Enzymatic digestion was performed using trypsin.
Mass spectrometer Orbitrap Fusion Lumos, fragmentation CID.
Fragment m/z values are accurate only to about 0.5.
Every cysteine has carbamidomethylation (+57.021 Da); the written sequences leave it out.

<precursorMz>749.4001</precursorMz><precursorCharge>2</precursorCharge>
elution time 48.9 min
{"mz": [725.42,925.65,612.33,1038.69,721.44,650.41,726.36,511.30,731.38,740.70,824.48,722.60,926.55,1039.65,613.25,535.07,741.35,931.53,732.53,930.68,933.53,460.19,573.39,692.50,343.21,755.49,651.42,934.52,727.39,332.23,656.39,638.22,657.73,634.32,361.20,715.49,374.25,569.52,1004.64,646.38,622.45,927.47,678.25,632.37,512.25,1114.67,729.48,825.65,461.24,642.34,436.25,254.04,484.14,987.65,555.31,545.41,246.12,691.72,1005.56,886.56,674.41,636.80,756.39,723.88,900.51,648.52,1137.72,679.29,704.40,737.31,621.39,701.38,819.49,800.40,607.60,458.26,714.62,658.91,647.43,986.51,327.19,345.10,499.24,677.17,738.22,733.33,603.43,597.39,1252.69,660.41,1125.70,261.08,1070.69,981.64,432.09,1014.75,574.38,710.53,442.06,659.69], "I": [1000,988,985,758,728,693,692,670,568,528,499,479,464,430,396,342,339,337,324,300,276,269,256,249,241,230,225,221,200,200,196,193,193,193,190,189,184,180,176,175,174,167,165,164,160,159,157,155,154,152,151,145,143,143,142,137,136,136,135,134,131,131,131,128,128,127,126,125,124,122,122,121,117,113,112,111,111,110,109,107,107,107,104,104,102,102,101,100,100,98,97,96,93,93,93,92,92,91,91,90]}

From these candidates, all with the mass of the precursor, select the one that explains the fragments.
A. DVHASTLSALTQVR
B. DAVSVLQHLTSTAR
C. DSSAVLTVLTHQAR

C, namely DSSAVLTVLTHQAR. Series b and y, matched ions: 6 for A, 7 for B and 19 for C.

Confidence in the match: 0.90
Peak identities:
246.12 → y2 +AR
374.25 → y3 +Q
511.30 → y4 +H
612.33 → y5 +T
725.42 → y6 +L
824.48 → y7 +V
925.65 → y8 +T
1038.69 → y9 +L
1137.72 → y10 +V
569.52 → y10++
648.52 → y12++ +SA
361.20 → b4
460.19 → b5 +V
573.39 → b6 +L
674.41 → b7 +T
886.56 → b9 +VL
987.65 → b10 +T
1252.69 → b12 +HQ
343.21 → b4-H2O
555.31 → b6-H2O
656.39 → b7-H2O
740.70 → p-H2O++
512.25 → y4 M+1
574.38 → b6 M+1
613.25 → y5 M+1
825.65 → y7 M+1
926.55 → y8 M+1
1039.65 → y9 M+1